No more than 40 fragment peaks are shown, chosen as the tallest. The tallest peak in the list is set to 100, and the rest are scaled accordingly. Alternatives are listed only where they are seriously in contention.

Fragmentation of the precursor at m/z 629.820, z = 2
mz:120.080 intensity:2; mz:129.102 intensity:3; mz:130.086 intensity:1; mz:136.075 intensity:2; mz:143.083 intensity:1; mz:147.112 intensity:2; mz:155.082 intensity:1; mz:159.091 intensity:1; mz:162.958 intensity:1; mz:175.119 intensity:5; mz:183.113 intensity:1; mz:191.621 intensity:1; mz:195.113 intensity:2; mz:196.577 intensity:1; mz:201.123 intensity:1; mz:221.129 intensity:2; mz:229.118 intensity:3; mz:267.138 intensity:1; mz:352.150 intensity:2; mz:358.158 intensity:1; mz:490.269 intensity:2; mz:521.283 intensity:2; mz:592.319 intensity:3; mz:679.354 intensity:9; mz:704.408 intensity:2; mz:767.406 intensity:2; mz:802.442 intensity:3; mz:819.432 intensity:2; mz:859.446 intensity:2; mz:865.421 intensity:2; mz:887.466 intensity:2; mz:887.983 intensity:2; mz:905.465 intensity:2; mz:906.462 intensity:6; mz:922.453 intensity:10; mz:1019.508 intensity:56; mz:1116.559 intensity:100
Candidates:
* AAPPGWSAAFQR (secure)
Mods: none | Elemental formula: C58H83N17O15 | Monoisotopic mass: 1257.6255 Da | From protein: Formin-binding protein 4-like (LOC113505807, A0A7E5WWB1) | Taxon: Trichoplusia ni | Precursor neutral mass: 1257.625 Da | Order not fixed by the main ion series: A9-Q11
Labelled peaks: 1116.559 y10 | 1019.508 y9 | 922.453 y8 | 679.354 y6 | 175.119 y1 | 592.319 y5 | 120.080 immonium F | 865.421 y7 | 521.283 y4 | 195.113 int. PP | 155.082 int. PG | 143.083 b2 | 159.091 immonium W

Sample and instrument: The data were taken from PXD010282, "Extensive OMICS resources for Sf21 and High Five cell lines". The study's record names Spodoptera frugiperda and Trichoplusia ni. Sample conditions: strain: High Five; material: cells; extract: tryptic peptides, high pH reversed-phase prefractionated; method: MaxQuant Andromeda peak list, HCD FTMS. Cleavage enzyme: trypsin. Multiply charged fragments may be listed at their singly charged m/z, since the data were charge-deconvoluted.